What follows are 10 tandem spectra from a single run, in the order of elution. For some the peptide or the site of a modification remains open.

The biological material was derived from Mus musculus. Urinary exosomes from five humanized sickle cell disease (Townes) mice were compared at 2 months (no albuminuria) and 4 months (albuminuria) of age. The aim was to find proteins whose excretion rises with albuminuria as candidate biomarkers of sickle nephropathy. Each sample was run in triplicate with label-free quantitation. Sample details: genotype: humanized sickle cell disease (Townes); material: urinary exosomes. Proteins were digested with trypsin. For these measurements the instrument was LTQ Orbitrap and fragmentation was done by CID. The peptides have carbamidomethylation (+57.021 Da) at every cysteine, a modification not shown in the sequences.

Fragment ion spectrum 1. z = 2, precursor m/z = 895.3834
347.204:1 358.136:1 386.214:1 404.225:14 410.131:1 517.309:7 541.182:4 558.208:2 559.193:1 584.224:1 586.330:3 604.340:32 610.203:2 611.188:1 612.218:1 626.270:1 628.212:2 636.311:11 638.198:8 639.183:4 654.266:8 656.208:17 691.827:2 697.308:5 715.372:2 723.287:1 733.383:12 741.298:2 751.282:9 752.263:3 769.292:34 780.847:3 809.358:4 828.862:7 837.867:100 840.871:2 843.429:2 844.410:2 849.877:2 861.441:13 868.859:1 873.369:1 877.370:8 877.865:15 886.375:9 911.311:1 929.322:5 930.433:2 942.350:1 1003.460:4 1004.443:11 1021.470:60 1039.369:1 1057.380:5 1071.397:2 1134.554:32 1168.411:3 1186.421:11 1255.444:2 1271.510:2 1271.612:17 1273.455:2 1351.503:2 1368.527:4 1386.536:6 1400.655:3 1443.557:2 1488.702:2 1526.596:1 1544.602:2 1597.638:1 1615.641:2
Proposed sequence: no peptide assigned
Neutral mass: 1788.752 Da

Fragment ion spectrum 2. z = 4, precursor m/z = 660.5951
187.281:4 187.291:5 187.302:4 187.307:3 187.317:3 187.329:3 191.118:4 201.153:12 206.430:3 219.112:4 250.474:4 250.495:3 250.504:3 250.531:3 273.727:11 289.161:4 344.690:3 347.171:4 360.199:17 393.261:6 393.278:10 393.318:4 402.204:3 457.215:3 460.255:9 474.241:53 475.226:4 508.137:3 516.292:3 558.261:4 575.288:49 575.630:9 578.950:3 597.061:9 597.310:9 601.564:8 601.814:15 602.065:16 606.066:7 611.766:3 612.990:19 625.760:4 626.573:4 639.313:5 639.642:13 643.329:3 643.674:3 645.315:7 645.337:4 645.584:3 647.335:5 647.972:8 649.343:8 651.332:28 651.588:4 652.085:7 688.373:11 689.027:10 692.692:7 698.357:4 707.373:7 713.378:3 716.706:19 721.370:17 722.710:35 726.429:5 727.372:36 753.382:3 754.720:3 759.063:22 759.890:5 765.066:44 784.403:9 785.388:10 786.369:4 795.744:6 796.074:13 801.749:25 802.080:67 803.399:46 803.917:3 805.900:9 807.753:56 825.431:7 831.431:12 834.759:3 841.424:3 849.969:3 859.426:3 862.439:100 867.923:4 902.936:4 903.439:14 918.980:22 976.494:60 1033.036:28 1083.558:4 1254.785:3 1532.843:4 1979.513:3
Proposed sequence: FAQLSEEHGIVRENIIDLTNANR - confident, 99%
Modifications: none; Elemental formula: C113H183N35O38; Share of listed intensity explained: 59%; Taxon: Mus musculus; Neutral mass: 2638.351 Da
What each peak is:
a2: 191.12
b2: 219.11
y2: 289.16
y6^2: 344.69
b3: 347.17
y3: 360.20
y7^2: 402.20
y4-NH3: 457.22
b4: 460.26
y4: 474.24
y5-NH3: 558.26
y5: 575.29
y21^4: 606.07
b16^3: 612.99
b17^3: 651.33
y6: 688.37
b18^3: 689.03
y18^3: 698.36
b19^3: 722.71
y19^3: 727.37
y20^3: 765.07
b21^3: 784.40
y7-H2O: 785.39
y7-NH3: 786.37
y7: 803.40
b14^2: 805.90
y21^3: 807.75
y22^3: 831.43
b15^2: 862.44
b16^2: 918.98
b17^2: 976.49
b18^2: 1033.04
b19^2: 1083.56

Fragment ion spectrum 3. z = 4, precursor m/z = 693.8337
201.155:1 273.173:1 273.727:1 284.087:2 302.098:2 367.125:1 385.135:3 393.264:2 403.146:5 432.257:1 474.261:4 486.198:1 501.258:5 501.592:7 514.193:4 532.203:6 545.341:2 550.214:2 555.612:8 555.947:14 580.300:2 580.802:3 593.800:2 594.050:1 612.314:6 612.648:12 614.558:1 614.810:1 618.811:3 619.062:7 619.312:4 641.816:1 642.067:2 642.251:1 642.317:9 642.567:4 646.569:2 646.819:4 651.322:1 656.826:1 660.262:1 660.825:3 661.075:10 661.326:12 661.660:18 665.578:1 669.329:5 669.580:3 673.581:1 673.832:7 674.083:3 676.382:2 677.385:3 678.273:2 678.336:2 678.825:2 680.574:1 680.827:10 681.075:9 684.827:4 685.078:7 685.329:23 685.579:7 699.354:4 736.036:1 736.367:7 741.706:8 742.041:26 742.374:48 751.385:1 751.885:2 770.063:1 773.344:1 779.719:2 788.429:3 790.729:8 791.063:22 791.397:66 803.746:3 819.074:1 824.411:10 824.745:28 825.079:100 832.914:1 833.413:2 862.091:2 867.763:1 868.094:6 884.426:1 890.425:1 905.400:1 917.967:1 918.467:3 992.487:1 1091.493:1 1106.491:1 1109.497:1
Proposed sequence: DGETFQLM(ox)GLYGREPDLSSDIKER - confident, 99%
Modifications: oxidation on M8; Elemental formula: C118H186N32O43S; Share of listed intensity explained: 39%; Neutral mass: 2771.306 Da
What each peak is:
y4^2: 273.17
b3-H2O: 284.09
b3: 302.10
b4-H2O: 385.14
b4: 403.15
y3: 432.26
y8^2: 474.26
y13^3: 501.26
y13^3 M+1: 501.59
b5-H2O: 532.20
y4: 545.34
b5: 550.21
y14^3: 555.61
y14^3 M+1: 555.95
y10^2: 580.30
y10^2 M+1: 580.80
y16^3: 612.31
y16^3 M+1: 612.65
b6-H2O: 660.26
y17^3: 661.33
y17^3 M+1: 661.66
b6: 678.27
y19^3: 741.71
y13-H2O^2: 742.37
y13^2: 751.39
b7-H2O: 773.34
y20^3: 790.73
y20^3 M+1: 791.06
y21^3: 824.41
y21^3 M+1: 824.75
y14^2: 832.91
y14^2 M+1: 833.41
y16^2: 917.97
y16^2 M+1: 918.47

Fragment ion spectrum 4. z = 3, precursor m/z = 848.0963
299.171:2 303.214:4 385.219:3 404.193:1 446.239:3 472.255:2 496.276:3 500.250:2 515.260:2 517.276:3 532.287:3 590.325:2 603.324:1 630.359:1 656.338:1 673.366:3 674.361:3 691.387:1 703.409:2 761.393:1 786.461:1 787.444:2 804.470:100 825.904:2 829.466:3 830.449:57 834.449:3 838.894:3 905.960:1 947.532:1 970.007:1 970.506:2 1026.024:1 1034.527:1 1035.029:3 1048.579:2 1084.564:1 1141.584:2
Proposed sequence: NFNVEKINGEWYTIMLATDKR - probable, 90%
Modifications: none; Elemental formula: C114H176N30O34S; Share of listed intensity explained: 12%; Taxon: Mus musculus; Neutral mass: 2541.267 Da
What each peak is:
y2: 303.21
b9-NH3^2: 500.25
y5: 590.33
y6: 703.41
y7: 834.45
y15^2: 905.96
y8: 947.53
y16^2: 970.01
y16^2 M+1: 970.51
y17-NH3^2: 1026.02
y17^2: 1034.53
y17^2 M+1: 1035.03
y9: 1048.58

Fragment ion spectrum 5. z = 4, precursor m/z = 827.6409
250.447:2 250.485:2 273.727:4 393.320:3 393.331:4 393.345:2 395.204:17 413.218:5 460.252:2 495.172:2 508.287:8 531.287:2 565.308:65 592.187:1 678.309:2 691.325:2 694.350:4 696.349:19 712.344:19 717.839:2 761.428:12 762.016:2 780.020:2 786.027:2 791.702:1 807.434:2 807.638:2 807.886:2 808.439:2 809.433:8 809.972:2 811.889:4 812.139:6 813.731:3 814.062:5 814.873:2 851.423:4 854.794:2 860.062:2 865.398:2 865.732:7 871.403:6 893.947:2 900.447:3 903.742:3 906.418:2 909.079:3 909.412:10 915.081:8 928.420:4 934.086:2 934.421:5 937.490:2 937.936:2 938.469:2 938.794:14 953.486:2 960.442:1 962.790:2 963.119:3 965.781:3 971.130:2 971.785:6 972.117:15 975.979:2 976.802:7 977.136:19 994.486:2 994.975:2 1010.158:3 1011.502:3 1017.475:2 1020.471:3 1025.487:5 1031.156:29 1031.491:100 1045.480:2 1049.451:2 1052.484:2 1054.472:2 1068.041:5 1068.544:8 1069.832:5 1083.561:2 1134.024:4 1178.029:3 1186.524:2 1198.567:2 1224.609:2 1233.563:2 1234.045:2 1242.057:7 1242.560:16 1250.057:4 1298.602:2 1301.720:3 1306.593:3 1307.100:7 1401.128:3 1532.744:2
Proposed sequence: TDYDNFLM(ox)AHLINEKDGETFQLMGLYGR - possible, 45% or TDYDNFLMAHLINEKDGETFQLM(ox)GLYGR - possible, 45%
Neutral mass: 3306.534 Da
What each peak is, assuming the first:
y3: 395.20
b4: 495.17
y4: 508.29
y5: 565.31
b5-NH3: 592.19
y6: 696.35
y7: 809.43
y21^3: 813.73
y21^3 M+1: 814.06
y22^3: 851.42
b22^3: 871.40
y23^3: 900.45
b23^3: 915.08
b24^3: 934.09
b24^3 M+1: 934.42
y8: 937.49
y24^3: 938.47
b25^3: 971.79
b25^3 M+1: 972.12
y25^3: 976.80
y25^3 M+1: 977.14
y26^3: 1031.16
y26^3 M+1: 1031.49
b21^2: 1250.06
b22^2: 1306.59
b22^2 M+1: 1307.10

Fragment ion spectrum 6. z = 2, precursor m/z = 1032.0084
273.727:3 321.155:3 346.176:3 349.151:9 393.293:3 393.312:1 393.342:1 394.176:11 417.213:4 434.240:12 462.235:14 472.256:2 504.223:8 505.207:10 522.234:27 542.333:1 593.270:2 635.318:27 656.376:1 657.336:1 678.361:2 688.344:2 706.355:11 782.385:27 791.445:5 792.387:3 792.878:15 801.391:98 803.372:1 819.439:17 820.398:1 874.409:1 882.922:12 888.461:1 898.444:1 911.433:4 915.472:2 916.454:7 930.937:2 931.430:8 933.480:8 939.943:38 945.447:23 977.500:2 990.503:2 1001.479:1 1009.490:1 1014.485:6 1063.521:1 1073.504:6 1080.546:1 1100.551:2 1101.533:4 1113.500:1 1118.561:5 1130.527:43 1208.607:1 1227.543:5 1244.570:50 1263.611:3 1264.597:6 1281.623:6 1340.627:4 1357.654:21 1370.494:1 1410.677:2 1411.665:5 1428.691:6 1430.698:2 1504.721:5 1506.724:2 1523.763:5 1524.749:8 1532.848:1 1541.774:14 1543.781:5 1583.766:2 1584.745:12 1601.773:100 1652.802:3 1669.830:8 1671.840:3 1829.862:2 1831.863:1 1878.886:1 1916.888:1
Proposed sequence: AIGGYPFLNGQYFIQCSK - confident, 99%
Modifications: only the fixed ones; Elemental formula: C96H139N23O26S; Share of listed intensity explained: 93%; Taxon: Mus musculus; Neutral mass: 2062.002 Da
What each peak is:
internal-GQY: 349.15
y3: 394.18
a5: 434.24
b5: 462.24
internal-PFLN: 472.26
y4-H2O: 504.22
y4-NH3: 505.21
y4: 522.23
y5: 635.32
internal-PFLNGQ: 657.34
a7: 678.36
b7-H2O: 688.34
b7: 706.36
y6: 782.39
a8: 791.45
y13-H2O^2: 792.39
y13-NH3^2: 792.88
y13^2: 801.39
b8: 819.44
y14-NH3^2: 874.41
y14^2: 882.92
y15^2: 911.43
b9-H2O: 915.47
b9-NH3: 916.45
y16-H2O^2: 930.94
y16-NH3^2: 931.43
b9: 933.48
y16^2: 939.94
y7: 945.45
b10: 990.50
y8: 1073.50
b11-H2O: 1100.55
b11-NH3: 1101.53
y9-NH3: 1113.50
b11: 1118.56
y9: 1130.53
y10-NH3: 1227.54
y10: 1244.57
b12-H2O: 1263.61
b12-NH3: 1264.60
b12: 1281.62
y11-NH3: 1340.63
y11: 1357.65
b13-H2O: 1410.68
b13-NH3: 1411.67
b13: 1428.69
y12: 1504.72
b14-H2O: 1523.76
b14-NH3: 1524.75
b14: 1541.77
y13-H2O: 1583.77
y13-NH3: 1584.75
y13: 1601.77
b15-NH3: 1652.80
b15: 1669.83
b16: 1829.86
y16: 1878.89
b17: 1916.89

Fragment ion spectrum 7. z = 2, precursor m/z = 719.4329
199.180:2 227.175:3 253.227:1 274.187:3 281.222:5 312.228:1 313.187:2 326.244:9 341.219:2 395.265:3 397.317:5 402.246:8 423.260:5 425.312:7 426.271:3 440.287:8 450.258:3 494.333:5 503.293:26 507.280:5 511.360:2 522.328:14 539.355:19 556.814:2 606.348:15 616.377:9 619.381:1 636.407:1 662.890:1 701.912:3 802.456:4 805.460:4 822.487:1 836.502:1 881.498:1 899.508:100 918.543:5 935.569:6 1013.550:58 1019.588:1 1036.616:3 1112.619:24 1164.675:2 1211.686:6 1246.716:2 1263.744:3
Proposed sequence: LLVVNPWLTQVR - confident, 99%
Modifications: none; Elemental formula: C68H112N18O16; Share of listed intensity explained: 92%; Taxon: Mus musculus; Neutral mass: 1436.851 Da
What each peak is:
a2: 199.18
b2: 227.18
y2: 274.19
internal-LVV: 312.23
internal-VVN: 313.19
b3: 326.24
a4: 397.32
y3: 402.25
b4: 425.31
internal-LVVN: 426.27
y7^2: 450.26
y4: 503.29
y8^2: 507.28
a5: 511.36
b5-NH3: 522.33
b5: 539.36
y9^2: 556.81
y10^2: 606.35
y5: 616.38
b6-NH3: 619.38
b6: 636.41
y11^2: 662.89
y6: 802.46
b7-NH3: 805.46
b7: 822.49
y7-H2O: 881.50
y7: 899.51
b8-NH3: 918.54
b8: 935.57
y8: 1013.55
b9-NH3: 1019.59
b9: 1036.62
y9: 1112.62
b10: 1164.68
y10: 1211.69
b11-NH3: 1246.72
b11: 1263.74

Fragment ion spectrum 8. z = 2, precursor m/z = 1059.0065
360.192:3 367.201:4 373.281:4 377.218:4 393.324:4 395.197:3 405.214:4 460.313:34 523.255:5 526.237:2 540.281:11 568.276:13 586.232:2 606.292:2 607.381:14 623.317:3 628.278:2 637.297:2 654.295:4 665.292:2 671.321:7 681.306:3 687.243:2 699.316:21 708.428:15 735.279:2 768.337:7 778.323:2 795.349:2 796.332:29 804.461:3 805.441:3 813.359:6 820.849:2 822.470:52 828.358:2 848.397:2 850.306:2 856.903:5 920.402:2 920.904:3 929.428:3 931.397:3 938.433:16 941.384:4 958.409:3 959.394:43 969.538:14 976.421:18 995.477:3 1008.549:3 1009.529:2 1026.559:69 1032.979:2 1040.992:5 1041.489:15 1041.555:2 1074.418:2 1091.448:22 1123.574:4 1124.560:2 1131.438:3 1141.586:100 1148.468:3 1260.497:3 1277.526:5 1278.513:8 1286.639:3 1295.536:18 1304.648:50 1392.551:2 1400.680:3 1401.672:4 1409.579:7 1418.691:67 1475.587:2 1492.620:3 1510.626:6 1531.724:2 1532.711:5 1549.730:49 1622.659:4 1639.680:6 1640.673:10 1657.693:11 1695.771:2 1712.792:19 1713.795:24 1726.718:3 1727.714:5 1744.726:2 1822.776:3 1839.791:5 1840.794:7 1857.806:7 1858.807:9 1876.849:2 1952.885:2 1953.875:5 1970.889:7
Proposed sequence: AGIYYMNYDGFNTFSILK - confident, 99%
Modifications: none; Elemental formula: C100H141N21O28S; Share of listed intensity explained: 89%; Taxon: Mus musculus; Neutral mass: 2115.998 Da
What each peak is:
y3: 373.28
a4: 377.22
b4: 405.21
y4: 460.31
a5: 540.28
b5: 568.28
y5: 607.38
a6: 671.32
b6-H2O: 681.31
b6: 699.32
y6: 708.43
b7-H2O: 795.35
b7-NH3: 796.33
y7-H2O: 804.46
y7-NH3: 805.44
b7: 813.36
y7: 822.47
y14^2: 856.90
y15-H2O^2: 929.43
y15^2: 938.43
b8-H2O: 958.41
b8-NH3: 959.39
y8: 969.54
b8: 976.42
y9-H2O: 1008.55
y9-NH3: 1009.53
y9: 1026.56
b9-NH3: 1074.42
b9: 1091.45
y10-H2O: 1123.57
y10-NH3: 1124.56
b10-NH3: 1131.44
y10: 1141.59
b10: 1148.47
b11-H2O: 1277.53
b11-NH3: 1278.51
y11-H2O: 1286.64
b11: 1295.54
y11: 1304.65
b12-NH3: 1392.55
y12-H2O: 1400.68
y12-NH3: 1401.67
b12: 1409.58
y12: 1418.69
b13-H2O: 1492.62
b13: 1510.63
y13-H2O: 1531.72
y13-NH3: 1532.71
y13: 1549.73
b14-H2O: 1639.68
b14-NH3: 1640.67
b14: 1657.69
y14-NH3: 1695.77
y14: 1712.79
y14 M+1: 1713.80
b15-H2O: 1726.72
b15-NH3: 1727.71
b15: 1744.73
b16-H2O: 1839.79
b16-NH3: 1840.79
b16: 1857.81
b16 M+1: 1858.81
b17-H2O: 1952.89
b17-NH3: 1953.88
b17: 1970.89

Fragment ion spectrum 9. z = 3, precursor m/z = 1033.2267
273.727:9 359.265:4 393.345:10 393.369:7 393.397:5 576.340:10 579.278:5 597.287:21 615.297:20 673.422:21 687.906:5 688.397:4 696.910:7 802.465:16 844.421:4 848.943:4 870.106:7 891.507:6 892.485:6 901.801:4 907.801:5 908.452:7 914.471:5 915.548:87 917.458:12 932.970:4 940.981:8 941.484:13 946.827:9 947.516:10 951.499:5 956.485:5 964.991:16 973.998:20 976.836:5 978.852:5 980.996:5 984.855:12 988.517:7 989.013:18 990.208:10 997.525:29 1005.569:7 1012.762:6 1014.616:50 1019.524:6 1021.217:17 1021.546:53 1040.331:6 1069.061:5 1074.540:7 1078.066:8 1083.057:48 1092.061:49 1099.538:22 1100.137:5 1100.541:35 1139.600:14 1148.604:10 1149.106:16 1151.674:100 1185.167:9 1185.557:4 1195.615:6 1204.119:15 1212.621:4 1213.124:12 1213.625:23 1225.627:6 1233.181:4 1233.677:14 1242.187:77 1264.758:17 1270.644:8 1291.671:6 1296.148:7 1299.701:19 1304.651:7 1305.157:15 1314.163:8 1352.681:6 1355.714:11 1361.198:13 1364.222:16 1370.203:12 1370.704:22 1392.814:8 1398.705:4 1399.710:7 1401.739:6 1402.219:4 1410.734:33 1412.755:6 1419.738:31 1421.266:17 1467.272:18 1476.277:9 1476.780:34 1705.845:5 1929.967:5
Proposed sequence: EKIEDNGNFRLFLEQIHVLENSLVLK - confident, 99%
Modifications: none; Elemental formula: C140H225N37O42; Share of listed intensity explained: 66%; Neutral mass: 3096.658 Da
What each peak is:
y3: 359.27
y10^2: 576.34
b5-H2O: 597.29
b5: 615.30
y6: 673.42
y12-H2O^2: 687.91
y12-NH3^2: 688.40
y12^2: 696.91
y7: 802.47
b14-H2O^2: 844.42
y15^2: 891.51
b15-H2O^2: 908.45
y8: 915.55
b15^2: 917.46
y24^3: 947.52
b16-H2O^2: 964.99
b16^2: 974.00
y25^3: 990.21
y9: 1014.62
b18-H2O^2: 1083.06
b18^2: 1092.06
b19-H2O^2: 1139.60
b19^2: 1148.60
b19^2 M+1: 1149.11
y10: 1151.67
y20^2: 1185.17
b10-H2O: 1185.56
b20-H2O^2: 1204.12
b20^2: 1213.12
b20^2 M+1: 1213.63
y21-H2O^2: 1233.18
y21-NH3^2: 1233.68
y21^2: 1242.19
y11: 1264.76
y22^2: 1299.70
b22-H2O^2: 1304.65
b22-NH3^2: 1305.16
y23-NH3^2: 1355.71
b23-H2O^2: 1361.20
y23^2: 1364.22
b23^2: 1370.20
b23^2 M+1: 1370.70
y12: 1392.81
b24-H2O^2: 1410.73
b24^2: 1419.74
b25-H2O^2: 1467.27
b25^2: 1476.28
b14: 1705.85
b16-NH3: 1929.97

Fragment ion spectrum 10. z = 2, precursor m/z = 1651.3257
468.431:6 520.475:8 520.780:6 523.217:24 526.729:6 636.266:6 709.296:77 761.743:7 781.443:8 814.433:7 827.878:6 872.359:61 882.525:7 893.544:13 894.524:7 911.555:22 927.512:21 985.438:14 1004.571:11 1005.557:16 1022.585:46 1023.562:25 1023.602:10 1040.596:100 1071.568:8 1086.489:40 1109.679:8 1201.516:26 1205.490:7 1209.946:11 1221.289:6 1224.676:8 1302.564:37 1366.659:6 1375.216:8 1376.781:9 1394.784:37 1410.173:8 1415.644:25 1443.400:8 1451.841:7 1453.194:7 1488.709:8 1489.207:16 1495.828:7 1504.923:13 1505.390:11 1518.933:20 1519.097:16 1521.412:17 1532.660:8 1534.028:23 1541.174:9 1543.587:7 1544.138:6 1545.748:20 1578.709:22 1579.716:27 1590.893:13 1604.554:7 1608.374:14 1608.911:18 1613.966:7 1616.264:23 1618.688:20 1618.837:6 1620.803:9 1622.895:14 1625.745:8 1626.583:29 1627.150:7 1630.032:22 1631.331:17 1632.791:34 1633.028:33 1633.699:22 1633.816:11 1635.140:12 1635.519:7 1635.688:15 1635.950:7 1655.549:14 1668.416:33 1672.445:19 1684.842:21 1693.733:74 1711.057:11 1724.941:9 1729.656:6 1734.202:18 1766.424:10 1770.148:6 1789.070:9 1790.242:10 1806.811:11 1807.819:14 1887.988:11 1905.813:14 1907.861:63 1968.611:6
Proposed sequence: VLIASSNLLEPSGITIDYLTDTLYWCDTK - confident, 99%
Modifications: only the fixed ones; Elemental formula: C149H233N33O49S; Share of listed intensity explained: 50%; Taxon: Mus musculus; Neutral mass: 3300.637 Da
What each peak is:
y4: 523.22
y5: 709.30
b8-NH3: 781.44
y6: 872.36
b9-H2O: 893.54
b9-NH3: 894.52
b9: 911.56
y7: 985.44
b10-H2O: 1022.59
b10-NH3: 1023.56
b10: 1040.60
y8: 1086.49
y9: 1201.52
b12: 1224.68
y10: 1302.56
b14-H2O: 1376.78
b14: 1394.78
y11: 1415.64
y25^2: 1453.19
y26^2: 1488.71
y26^2 M+1: 1489.21
b15: 1495.83
y12: 1578.71
y12 M+1: 1579.72
b16-H2O: 1590.89
b16: 1608.91
y13: 1693.73
y14: 1806.81
y14 M+1: 1807.82
y15: 1907.86